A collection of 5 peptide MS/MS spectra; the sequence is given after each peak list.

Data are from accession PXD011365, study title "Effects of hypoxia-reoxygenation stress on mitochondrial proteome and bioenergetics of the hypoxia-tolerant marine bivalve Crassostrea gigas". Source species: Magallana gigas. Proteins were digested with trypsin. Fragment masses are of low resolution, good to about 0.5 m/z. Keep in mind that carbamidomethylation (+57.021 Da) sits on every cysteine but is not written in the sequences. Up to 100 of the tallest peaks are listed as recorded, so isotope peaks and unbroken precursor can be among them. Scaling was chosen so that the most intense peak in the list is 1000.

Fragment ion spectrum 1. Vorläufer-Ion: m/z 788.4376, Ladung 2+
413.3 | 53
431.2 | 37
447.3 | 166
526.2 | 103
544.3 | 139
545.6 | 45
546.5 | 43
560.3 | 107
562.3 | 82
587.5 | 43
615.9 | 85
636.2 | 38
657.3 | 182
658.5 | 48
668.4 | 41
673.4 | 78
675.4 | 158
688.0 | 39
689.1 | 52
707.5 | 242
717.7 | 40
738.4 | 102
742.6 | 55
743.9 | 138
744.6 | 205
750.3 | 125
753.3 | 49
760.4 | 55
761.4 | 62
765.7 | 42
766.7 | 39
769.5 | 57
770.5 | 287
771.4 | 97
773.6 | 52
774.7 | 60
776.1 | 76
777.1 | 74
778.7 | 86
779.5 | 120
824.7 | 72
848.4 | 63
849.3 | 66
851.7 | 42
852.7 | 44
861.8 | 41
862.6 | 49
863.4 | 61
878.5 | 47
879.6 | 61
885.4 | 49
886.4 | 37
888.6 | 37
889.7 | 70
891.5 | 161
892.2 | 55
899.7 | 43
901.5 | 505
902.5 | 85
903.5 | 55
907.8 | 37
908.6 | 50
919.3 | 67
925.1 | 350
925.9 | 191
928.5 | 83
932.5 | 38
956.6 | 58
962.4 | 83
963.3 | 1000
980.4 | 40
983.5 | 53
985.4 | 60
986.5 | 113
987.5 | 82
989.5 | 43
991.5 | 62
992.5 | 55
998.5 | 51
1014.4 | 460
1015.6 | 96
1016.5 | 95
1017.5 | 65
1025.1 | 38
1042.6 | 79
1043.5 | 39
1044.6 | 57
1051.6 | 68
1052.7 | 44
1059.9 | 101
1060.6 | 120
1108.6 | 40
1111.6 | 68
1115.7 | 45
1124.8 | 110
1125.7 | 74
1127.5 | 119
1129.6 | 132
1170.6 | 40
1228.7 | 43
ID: EFATLIIDILNDAK, very strong, 99%
Modified residues: none | Chemical formula: C72H118N16O23 | Error: +3.2 ppm | Matched intensity: 31%
What each peak is:
901.5,y8
1014.4,y9
770.5,b7-H2O or y7-H2O
657.3,b6-H2O
447.3,y4
675.4,b6
544.3,b5-H2O
1129.6,b10
779.5,precursor-H2O^2
1127.5,y10
560.3,y5
1015.6,y9 isotope
902.5,y8 isotope
562.3,b5
673.4,y6
1111.6,b10-H2O
998.5,b9-H2O
885.4,b8-H2O
658.5,b6-H2O isotope
1228.7,y11
431.2,b4-H2O

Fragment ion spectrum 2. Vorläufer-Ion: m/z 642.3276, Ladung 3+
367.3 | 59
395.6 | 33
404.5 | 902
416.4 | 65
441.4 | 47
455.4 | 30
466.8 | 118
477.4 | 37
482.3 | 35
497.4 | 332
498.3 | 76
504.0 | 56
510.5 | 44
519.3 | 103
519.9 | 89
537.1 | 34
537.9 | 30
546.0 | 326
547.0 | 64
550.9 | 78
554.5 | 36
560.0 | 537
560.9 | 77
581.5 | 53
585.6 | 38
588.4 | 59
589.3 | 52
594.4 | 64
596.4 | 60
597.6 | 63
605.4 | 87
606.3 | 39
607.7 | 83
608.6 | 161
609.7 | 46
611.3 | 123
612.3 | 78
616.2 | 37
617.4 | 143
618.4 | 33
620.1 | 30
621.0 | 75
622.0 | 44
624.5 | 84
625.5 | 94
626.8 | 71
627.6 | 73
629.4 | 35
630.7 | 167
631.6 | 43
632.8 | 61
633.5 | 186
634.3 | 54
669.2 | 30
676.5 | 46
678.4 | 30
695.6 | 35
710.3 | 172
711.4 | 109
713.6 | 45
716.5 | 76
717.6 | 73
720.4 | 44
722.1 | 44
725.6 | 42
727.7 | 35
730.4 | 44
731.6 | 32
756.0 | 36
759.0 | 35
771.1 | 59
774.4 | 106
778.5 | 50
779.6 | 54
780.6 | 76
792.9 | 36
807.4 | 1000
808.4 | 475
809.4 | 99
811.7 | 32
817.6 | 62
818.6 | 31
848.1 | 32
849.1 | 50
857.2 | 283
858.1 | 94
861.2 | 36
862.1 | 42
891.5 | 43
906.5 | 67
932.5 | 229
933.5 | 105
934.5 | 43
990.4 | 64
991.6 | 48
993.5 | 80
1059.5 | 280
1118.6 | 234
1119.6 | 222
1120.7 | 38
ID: IVKFEVTDWPVEDYGK, very strong, 99%
Modified residues: none | Chemical formula: C91H133N19O27 | Error: -0.4 ppm | Matched intensity: 53%
What each peak is:
807.4,y7
404.5,y7^2
560.0,b9^2
808.4,y7 isotope
497.4,y8^2
546.0,y9-H2O^2
857.2,y14^2
1118.6,b9
932.5,b8
710.3,y6
608.6,b10^2
617.4,b5
611.3,y5
466.8,b8^2
933.5,b8 isotope
605.4,y10^2
993.5,y8
716.5,b6
906.5,y15^2
367.3,y3
482.3,y4
618.4,b5 isotope

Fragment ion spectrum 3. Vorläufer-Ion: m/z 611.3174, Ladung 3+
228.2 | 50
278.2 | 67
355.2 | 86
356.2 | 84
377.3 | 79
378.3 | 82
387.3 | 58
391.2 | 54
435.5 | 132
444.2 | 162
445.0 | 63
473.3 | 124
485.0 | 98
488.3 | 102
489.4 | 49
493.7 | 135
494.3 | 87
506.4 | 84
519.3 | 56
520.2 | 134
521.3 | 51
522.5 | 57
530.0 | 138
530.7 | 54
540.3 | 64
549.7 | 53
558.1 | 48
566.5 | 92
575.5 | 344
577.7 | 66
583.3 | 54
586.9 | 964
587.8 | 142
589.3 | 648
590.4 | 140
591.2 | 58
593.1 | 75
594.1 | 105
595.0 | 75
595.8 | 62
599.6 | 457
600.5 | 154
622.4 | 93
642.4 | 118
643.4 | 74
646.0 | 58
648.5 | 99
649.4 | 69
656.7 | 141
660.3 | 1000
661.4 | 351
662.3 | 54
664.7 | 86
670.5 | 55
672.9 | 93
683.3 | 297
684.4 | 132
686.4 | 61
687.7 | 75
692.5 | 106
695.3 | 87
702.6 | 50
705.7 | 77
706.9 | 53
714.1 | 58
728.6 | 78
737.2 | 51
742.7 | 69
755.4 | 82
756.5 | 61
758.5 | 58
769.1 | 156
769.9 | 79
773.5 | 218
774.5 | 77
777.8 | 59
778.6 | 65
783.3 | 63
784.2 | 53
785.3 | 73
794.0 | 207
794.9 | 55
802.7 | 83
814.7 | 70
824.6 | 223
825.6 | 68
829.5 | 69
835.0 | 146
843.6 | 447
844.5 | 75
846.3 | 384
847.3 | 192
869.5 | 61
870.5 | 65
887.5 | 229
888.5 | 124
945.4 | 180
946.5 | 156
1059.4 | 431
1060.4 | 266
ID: YNLEYYVNLATELVK, strong, 90%
Modified residues: none | Chemical formula: C86H130N18O26 | Error: -5.5 ppm | Matched intensity: 58%
What each peak is:
660.3,y6
586.9,b9^2
589.3,y5
843.6,b14^2
1059.4,b8
846.3,b6
661.4,y6 isotope
575.5,y10^2
683.3,b5
1060.4,b8 isotope
887.5,y8
773.5,y7
794.0,b13^2
847.3,b6 isotope
945.4,b7
444.2,y8^2
835.0,y14^2
656.7,y11^2
590.4,y5 isotope
493.7,y9^2
520.2,b4
684.4,b5 isotope
888.5,y8 isotope
473.3,b7^2
488.3,y4
622.4,b10^2
672.9,b11^2
755.4,y7-H2O
774.5,y7 isotope
278.2,b2
387.3,y7^2
391.2,b3

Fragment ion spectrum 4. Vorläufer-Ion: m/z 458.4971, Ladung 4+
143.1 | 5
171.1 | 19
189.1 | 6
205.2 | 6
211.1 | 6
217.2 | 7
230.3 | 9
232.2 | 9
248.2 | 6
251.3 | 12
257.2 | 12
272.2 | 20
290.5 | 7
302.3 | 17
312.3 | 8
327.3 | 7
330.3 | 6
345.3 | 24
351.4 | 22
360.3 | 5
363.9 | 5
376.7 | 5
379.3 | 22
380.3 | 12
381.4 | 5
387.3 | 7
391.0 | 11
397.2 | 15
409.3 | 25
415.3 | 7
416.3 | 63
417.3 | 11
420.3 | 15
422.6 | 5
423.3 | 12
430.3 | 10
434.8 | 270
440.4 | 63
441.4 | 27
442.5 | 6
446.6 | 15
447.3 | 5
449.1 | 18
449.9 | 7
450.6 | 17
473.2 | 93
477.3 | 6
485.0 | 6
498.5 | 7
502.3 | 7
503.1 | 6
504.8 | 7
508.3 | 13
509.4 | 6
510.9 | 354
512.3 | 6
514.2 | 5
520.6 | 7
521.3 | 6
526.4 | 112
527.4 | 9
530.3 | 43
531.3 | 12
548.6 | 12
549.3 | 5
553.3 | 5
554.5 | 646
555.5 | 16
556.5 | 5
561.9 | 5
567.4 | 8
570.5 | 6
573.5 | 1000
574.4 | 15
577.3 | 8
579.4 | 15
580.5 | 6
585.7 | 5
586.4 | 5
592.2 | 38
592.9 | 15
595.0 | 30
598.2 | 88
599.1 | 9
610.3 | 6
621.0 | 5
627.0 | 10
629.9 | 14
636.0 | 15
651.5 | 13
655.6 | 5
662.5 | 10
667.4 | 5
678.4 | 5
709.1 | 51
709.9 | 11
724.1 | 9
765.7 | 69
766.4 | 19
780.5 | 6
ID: LGMLDLHPDIFAVHPR, very strong, 99%
Modified residues: none | Chemical formula: C84H131N23O21S | Error: -1.0 ppm | Matched intensity: 73%
What each peak is:
573.5,y15^3
554.5,y14^3
510.9,y13^3
434.8,y11^3
526.4,y9^2
473.2,y12^3
765.7,y13^2
709.1,y12^2
530.3,b5
595.0,y10^2
409.3,y3
351.4,y9^3
272.2,y2
531.3,b5 isotope

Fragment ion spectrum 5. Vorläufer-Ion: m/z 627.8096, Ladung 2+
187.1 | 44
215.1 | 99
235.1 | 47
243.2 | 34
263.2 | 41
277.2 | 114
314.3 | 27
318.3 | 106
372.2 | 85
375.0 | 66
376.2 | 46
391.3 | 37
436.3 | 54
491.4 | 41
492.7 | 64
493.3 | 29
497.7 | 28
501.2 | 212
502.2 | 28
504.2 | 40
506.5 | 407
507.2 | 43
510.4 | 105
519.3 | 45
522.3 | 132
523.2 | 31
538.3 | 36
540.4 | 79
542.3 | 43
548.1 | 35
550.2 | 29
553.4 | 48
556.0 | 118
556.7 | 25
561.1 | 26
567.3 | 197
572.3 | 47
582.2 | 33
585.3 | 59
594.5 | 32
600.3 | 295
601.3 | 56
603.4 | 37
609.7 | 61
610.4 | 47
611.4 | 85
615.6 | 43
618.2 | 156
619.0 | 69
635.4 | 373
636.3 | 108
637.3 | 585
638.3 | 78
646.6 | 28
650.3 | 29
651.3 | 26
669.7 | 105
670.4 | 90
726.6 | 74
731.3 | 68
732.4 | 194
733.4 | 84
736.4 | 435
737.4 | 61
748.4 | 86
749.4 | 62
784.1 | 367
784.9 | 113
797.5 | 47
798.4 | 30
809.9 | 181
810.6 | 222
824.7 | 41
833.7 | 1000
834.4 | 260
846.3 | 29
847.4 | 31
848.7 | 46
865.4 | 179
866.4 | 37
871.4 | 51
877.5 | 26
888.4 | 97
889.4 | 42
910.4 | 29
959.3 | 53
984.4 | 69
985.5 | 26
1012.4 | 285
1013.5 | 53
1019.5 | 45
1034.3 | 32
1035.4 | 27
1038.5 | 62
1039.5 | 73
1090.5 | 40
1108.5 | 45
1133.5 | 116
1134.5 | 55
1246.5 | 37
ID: EIFEVMDLMK, very strong, 99%
Modified residues: none | Chemical formula: C56H91N11O17S2 | Error: +0.8 ppm | Matched intensity: 33%
What each peak is:
637.3,y5
736.4,y6
506.5,y8^2 or y4
600.3,b5-H2O
1012.4,y8
501.2,b4-H2O
865.4,y7
618.2,b5
215.1,a2
372.2,b3-H2O
638.3,y5 isotope
731.3,b6-H2O
749.4,b6
737.4,y6 isotope
601.3,b5-H2O isotope
1013.5,y8 isotope
519.3,b4
1090.5,b9-H2O
391.3,y3
866.4,y7 isotope
243.2,b2
846.3,b7-H2O